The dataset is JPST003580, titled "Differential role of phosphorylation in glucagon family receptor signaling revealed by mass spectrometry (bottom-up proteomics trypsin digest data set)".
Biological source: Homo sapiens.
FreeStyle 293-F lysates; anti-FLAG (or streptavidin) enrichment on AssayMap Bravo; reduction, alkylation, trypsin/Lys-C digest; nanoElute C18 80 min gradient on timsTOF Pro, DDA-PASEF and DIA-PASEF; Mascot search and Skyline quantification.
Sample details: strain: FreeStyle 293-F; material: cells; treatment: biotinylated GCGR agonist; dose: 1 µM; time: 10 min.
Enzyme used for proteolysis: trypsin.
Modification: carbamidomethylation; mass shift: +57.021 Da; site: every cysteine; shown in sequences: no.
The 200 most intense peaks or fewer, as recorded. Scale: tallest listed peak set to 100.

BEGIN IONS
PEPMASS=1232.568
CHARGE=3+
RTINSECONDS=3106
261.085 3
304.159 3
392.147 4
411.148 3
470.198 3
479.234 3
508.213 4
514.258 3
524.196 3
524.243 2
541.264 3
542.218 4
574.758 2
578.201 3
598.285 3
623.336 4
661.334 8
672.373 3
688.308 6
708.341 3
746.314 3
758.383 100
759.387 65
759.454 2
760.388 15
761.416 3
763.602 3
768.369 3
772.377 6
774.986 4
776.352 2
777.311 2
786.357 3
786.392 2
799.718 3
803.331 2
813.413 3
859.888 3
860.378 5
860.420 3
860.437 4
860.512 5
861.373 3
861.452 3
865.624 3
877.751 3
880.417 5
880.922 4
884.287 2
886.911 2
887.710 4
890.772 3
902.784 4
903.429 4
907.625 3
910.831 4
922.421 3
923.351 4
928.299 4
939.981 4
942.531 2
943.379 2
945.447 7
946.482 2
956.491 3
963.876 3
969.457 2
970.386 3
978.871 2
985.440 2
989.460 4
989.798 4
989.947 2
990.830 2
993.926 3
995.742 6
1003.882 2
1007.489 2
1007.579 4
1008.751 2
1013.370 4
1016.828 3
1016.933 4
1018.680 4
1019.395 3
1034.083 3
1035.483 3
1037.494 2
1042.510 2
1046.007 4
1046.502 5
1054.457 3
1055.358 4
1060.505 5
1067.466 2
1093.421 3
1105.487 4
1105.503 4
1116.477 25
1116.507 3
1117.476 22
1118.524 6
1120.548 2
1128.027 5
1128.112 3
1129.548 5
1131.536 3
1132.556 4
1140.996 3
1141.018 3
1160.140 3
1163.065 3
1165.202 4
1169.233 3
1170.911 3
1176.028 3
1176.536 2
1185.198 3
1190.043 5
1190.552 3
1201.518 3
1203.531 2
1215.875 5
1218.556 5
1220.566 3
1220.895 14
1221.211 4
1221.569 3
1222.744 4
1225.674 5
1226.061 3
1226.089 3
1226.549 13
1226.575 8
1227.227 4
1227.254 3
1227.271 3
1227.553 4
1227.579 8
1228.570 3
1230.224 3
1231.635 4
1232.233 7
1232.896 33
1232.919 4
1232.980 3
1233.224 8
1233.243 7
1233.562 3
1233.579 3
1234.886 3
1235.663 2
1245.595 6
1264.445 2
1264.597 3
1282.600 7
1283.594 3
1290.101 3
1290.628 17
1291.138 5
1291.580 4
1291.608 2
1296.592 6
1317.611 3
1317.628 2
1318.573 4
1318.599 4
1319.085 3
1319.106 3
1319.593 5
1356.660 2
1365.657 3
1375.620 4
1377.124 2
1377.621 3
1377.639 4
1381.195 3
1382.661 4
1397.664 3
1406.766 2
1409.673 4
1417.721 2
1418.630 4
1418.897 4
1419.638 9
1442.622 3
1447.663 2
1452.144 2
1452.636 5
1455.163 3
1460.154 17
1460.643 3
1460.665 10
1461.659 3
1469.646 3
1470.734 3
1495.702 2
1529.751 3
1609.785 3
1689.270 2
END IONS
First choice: GQPGNAYDGAGQPSAAYLSMSQGAVANANSTPPPYER via the M+1 peak - likely, 70%; alternatively GQPGNAYDGAGQPSAAYLSMSQ(deam)GAVANANSTPPPYER - unlikely, 15%
Measured neutral mass: 3694.682 Da (M+1 peak)
Fragment ions for the leading candidate: y2 at 304.159 | y5 at 661.334 | y6 at 758.383 | y8 at 946.482 | y9 at 1060.505 | y10 at 1131.536 | y11 at 1245.595 | y13++ at 708.341 | y15++ at 772.377 | y18++ at 945.447 | y25++ at 1290.101 | y27++ at 1382.661 | b7 at 688.308 | b8 at 803.331 | b12 at 1116.477 | b16 at 1442.622 | y9-H2O at 1042.510 | y11-H2O at 1227.579 | y13-H2O at 1397.664 | y21-NH3++ at 1118.524 | y28-NH3++ at 1409.673 | y30-NH3++ at 1495.702 | b6-NH3 at 508.213 | b11-H2O at 970.386 | precursor-NH3+++ at 1226.549 | precursor+++ at 1232.233 | y6 isotope at 759.387 | y6 2nd isotope at 760.388 | b12 isotope at 1117.476